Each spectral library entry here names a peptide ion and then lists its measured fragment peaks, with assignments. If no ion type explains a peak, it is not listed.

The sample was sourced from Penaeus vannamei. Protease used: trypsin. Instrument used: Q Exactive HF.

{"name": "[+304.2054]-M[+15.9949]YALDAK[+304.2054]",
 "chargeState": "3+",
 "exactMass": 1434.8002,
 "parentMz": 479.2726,
 "mz_values": [104.053, 136.075, 451.314, 452.245, 522.351, 587.314, 615.307, 637.376, 686.347],
 "intensity_values": [30, 91, 100, 86, 28, 15, 52, 31, 24],
 "label": ["M immonium", "Y immonium", "y1", "b1", "y2", "a2", "b2", "y3", "b3"]}
Confidence: 99%

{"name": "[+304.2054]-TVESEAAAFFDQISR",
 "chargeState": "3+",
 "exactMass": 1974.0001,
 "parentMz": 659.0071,
 "mz_values": [102.055, 143.082, 175.119, 199.071, 217.082, 244.092, 262.151, 305.209, 375.235, 391.161, 406.257, 486.268, 503.293, 505.326, 618.321, 634.369, 703.391, 721.401, 765.388, 832.433, 850.444, 912.456, 921.480, 983.492, 992.520, 1054.529, 1063.554],
 "intensity_values": [51, 11, 35, 34, 24, 13, 32, 13, 16, 13, 31, 14, 75, 44, 66, 66, 34, 32, 100, 19, 91, 81, 66, 57, 34, 31, 32],
 "label": ["E immonium", "internal AA", "y1", "internal ES-H2O", "internal ES", "internal DQ", "y2", "cleaved tag", "y3", "internal FDQ", "b1", "y4-NH3", "y4", "b2", "y5", "b3", "b4-H2O", "b4", "y6", "b5-H2O", "b5", "y7", "b6", "y8", "b7", "y9", "b8"]}
Confidence: 99%

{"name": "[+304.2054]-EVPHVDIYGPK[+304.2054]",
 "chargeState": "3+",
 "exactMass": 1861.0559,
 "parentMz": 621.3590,
 "mz_values": [110.071, 136.076, 384.220, 434.254, 449.212, 451.315, 491.268, 533.323, 605.391, 630.378, 768.453],
 "intensity_values": [88, 27, 50, 32, 13, 36, 100, 54, 27, 14, 17],
 "label": ["H immonium", "Y immonium", "b4^2+", "b1", "internal PHVD", "y1", "b6^2+", "b2", "y3", "b3", "y4"]}
Confidence: 99%

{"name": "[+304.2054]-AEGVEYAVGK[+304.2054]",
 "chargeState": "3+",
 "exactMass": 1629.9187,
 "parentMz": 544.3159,
 "mz_values": [102.055, 136.076, 305.211, 376.247, 451.316, 505.289, 508.338, 562.313, 607.407, 661.379, 678.446, 790.425, 953.484, 1024.521],
 "intensity_values": [21, 100, 23, 10, 97, 10, 78, 26, 31, 26, 10, 74, 25, 16],
 "label": ["E immonium", "Y immonium", "cleaved tag", "b1", "y1", "b2", "y2", "b3", "y3", "b4", "y4", "b5", "b6", "b7"]}
Confidence: 99%

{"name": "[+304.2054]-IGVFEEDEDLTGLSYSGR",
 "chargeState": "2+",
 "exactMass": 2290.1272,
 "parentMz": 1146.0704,
 "mz_values": [136.076, 175.120, 232.141, 390.299, 418.295, 475.317, 546.389, 569.270, 574.385, 739.373, 953.508, 1197.582, 1717.754, 1873.865],
 "intensity_values": [39, 18, 16, 23, 100, 51, 16, 16, 36, 16, 44, 23, 14, 30],
 "label": ["Y immonium", "y1", "y2", "a1", "b1", "b2", "a3", "y5", "b3", "y7", "y9", "y11", "y15", "y17"]}
Confidence: 99%